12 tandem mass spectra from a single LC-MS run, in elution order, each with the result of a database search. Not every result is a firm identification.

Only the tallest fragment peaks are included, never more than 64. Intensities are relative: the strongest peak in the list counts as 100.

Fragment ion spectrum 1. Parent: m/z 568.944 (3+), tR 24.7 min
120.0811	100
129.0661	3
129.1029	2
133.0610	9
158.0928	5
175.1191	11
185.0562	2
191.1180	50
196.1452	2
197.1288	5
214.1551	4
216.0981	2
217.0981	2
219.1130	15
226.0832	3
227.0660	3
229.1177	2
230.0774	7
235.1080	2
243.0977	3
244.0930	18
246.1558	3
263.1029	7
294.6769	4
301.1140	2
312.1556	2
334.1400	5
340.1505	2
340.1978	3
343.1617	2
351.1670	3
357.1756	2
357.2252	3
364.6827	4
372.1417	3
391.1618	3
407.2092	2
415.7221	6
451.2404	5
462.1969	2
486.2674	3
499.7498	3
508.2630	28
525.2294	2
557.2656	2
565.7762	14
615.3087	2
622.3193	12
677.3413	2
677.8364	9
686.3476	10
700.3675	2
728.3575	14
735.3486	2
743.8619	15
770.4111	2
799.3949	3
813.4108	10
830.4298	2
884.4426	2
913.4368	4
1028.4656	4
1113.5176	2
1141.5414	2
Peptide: no peptide assigned

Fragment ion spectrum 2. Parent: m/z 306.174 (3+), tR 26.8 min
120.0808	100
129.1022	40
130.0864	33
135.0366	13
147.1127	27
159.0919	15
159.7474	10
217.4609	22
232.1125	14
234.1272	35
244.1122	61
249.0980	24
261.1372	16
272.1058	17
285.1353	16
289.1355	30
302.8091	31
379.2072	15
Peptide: no reliable match

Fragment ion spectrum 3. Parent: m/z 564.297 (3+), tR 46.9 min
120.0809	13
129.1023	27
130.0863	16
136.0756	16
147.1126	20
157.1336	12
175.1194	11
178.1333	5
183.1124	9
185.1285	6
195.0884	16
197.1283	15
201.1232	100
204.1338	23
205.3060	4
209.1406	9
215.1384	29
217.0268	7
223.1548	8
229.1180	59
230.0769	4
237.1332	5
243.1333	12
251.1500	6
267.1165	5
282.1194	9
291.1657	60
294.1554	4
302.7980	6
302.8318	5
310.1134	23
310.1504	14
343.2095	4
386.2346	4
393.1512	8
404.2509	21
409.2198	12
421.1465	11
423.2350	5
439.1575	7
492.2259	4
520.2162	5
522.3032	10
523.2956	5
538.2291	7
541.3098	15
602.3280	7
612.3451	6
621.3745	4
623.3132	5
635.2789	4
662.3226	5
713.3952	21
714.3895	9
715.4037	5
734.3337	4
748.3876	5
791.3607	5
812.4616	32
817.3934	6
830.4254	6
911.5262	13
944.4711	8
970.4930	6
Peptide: no reliable match

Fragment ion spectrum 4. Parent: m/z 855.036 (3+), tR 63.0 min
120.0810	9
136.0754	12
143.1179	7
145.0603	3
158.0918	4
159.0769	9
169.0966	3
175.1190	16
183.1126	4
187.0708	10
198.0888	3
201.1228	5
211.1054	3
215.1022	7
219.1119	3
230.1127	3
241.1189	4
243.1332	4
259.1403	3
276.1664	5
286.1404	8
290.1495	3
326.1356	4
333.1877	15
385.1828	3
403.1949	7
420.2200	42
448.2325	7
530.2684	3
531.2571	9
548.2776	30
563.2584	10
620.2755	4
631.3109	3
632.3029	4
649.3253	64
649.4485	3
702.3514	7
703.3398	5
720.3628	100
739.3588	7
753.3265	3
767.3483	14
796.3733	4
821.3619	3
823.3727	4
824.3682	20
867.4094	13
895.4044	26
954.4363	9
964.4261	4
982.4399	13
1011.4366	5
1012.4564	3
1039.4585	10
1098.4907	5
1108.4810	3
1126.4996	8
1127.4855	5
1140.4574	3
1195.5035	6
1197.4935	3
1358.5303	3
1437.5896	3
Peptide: unassigned

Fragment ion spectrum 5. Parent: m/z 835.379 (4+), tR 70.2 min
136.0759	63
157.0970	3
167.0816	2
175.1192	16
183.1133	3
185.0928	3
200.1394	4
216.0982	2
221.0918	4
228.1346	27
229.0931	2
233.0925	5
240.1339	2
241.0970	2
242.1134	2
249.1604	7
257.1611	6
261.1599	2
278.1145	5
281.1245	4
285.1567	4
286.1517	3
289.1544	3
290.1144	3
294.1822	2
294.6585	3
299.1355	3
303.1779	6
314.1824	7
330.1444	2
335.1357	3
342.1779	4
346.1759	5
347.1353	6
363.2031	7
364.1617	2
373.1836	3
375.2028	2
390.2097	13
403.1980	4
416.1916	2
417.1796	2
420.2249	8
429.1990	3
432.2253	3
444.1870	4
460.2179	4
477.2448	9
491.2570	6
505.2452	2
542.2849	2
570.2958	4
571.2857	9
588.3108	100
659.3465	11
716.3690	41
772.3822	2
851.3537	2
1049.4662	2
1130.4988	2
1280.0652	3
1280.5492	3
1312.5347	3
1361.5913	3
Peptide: unassigned

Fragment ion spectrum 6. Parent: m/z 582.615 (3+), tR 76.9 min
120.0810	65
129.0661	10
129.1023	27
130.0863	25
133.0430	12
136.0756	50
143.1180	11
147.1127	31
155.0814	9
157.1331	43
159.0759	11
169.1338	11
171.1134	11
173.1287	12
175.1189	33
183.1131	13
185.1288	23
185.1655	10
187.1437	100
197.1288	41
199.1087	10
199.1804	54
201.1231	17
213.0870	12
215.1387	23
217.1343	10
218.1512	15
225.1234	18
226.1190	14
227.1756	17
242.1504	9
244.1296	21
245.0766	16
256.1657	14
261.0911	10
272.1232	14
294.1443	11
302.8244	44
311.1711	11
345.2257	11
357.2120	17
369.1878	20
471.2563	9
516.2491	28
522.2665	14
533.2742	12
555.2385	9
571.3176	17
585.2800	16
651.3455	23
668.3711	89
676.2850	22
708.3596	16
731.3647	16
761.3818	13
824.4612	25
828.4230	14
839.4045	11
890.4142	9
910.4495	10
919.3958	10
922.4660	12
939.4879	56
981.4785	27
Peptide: no reliable match

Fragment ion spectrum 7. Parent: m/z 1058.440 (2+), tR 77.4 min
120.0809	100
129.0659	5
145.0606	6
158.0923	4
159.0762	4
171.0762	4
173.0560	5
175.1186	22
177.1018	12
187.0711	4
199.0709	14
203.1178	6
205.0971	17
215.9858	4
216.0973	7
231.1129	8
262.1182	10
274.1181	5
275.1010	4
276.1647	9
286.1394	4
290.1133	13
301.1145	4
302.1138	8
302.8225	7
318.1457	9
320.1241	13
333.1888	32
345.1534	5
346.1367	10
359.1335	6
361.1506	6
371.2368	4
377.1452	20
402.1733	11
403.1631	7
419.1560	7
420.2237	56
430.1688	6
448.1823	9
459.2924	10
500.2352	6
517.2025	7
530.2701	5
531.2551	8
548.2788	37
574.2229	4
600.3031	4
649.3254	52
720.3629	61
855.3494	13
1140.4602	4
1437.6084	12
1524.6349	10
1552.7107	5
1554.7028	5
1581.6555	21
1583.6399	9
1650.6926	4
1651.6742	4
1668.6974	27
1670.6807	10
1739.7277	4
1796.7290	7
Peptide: unassigned

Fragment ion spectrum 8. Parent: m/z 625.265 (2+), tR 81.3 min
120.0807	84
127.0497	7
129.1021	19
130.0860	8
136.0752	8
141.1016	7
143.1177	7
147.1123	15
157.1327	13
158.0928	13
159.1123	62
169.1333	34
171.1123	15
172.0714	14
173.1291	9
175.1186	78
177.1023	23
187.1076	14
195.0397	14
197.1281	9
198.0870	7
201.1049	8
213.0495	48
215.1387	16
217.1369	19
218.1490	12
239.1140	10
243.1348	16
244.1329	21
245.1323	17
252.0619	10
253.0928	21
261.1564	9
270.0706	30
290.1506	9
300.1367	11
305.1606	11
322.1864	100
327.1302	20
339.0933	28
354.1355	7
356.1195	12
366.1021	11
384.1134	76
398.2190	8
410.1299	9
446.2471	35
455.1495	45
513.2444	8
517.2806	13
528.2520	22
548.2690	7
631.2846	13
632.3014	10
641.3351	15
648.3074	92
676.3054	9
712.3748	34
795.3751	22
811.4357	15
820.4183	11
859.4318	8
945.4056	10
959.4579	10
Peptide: not identified
Some peaks fit a peptide that may have been co-isolated: FLHDYEGTVVAITHDR, charge 3, m/z 624.98; its peaks: 175.12 (y1); 398.22 (b3); 513.24 (b4); 528.25 (y4); 641.34 (y5); 676.31 (b5); 712.37 (y6)

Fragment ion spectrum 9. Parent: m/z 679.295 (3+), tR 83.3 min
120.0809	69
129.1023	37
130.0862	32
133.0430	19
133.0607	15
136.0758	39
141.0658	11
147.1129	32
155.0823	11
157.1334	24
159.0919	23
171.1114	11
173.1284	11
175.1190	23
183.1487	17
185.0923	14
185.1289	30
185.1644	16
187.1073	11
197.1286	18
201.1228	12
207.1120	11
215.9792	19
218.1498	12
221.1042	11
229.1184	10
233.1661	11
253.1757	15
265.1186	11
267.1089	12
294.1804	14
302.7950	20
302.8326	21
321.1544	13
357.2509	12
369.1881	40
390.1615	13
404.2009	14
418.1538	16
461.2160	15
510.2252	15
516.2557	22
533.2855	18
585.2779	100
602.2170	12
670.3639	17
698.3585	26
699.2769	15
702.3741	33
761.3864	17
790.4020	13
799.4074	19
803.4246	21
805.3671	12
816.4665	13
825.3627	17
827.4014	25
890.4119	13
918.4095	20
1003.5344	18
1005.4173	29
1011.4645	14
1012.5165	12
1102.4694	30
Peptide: none found

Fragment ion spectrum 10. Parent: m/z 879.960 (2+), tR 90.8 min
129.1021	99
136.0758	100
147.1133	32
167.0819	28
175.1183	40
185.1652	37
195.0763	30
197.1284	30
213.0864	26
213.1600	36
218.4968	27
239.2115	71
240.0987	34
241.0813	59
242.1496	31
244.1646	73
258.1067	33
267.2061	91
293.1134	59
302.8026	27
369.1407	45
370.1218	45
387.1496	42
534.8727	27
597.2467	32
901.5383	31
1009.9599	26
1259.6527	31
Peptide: QEEIDSGVIQLTTTPK (very likely)
Chemical formula: C75H127N19O29 | Calculated mass: 1757.9047 Da | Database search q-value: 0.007 | Residues whose order the peaks leave open: Q1-E2, I4-V8, I9-T14
What each peak is: 129.10 (y1-H2O); 147.11 (y1); 240.10 (b2-H2O); 241.08 (b2-NH3); 244.16 (y2); 258.11 (b2); 369.14 (b3-H2O); 370.12 (b3-NH3); 387.15 (b3); 597.25 (b5-H2O); 901.54 (y8)

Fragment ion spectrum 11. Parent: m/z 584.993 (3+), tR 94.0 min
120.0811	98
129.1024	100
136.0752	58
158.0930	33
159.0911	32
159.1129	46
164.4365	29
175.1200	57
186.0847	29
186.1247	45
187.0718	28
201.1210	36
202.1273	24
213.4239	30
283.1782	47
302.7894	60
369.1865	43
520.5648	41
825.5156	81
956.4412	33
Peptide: unidentified

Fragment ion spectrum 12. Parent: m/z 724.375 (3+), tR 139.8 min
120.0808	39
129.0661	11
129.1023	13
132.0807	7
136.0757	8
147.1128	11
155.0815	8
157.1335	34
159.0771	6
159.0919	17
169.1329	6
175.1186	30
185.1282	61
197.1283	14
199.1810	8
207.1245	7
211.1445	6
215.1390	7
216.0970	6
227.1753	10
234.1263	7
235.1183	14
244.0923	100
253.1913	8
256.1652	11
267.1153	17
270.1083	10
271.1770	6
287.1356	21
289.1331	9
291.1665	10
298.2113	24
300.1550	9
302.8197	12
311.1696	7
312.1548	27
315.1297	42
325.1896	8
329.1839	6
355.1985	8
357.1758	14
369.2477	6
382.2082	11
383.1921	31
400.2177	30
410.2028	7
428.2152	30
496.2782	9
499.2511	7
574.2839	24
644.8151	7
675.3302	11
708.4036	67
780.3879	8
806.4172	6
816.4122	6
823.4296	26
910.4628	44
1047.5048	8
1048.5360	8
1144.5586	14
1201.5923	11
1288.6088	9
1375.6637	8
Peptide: no reliable match

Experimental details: Species listed for the study: Candida albicans and Proteus mirabilis HI4320. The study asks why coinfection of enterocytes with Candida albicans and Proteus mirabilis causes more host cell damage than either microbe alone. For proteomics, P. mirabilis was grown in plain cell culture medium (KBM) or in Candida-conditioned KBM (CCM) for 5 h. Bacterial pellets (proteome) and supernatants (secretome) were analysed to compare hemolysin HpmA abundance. Sample conditions: strain: HI4320; medium: KBM cell culture medium; treatment: none (unconditioned medium); time: 5 h. The digest was prepared with trypsin. Recorded on Q Exactive HF.